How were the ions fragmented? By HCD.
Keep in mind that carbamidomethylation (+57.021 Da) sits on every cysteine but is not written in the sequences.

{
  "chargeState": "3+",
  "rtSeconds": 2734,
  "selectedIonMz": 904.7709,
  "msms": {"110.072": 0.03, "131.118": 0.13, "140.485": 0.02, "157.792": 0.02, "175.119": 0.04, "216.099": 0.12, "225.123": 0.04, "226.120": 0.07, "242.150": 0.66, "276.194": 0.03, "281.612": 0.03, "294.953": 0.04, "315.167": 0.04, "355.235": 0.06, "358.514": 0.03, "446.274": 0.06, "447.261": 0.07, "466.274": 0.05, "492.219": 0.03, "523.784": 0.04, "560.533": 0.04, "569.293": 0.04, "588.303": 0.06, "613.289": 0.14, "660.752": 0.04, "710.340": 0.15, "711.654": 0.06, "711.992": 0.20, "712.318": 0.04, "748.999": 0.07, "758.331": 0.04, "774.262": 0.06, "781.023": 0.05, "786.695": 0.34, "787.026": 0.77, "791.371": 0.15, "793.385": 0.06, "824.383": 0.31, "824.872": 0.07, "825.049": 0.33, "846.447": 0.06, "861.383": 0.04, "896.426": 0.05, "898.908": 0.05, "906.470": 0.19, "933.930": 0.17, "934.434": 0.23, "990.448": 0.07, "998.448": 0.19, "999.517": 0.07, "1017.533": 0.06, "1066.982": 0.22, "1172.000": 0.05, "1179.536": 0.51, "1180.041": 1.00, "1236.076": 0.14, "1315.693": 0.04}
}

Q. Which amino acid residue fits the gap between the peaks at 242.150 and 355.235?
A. For a gap of 113.085, the match is leucine or isoleucine (L/I), with residue mass 113.084.

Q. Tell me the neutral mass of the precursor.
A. A neutral mass of 2711.291 Da follows from (m/z − 1.00728) × 3.

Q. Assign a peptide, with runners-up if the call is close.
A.
1. LQLPQHEAFNDEDEDRLSEISAR (confidence 99%)

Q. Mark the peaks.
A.
Imm-H	110.072
y1	175.119
b2-17	225.123
b2	242.150
b3	355.235
y4	446.274
y8^2	466.274
internal PQHE	492.219
y9^2	523.784
y10^2	588.303
y12^2	710.340
y20^3	786.695
y20^3+i	787.026
y21^3	824.383
y14^2	824.872
b7	846.447
y16^2	933.930
y16^2+i	934.434
y17^2	998.448
y18^2	1066.982
y20^2	1179.536
y20^2+i	1180.041
y21^2	1236.076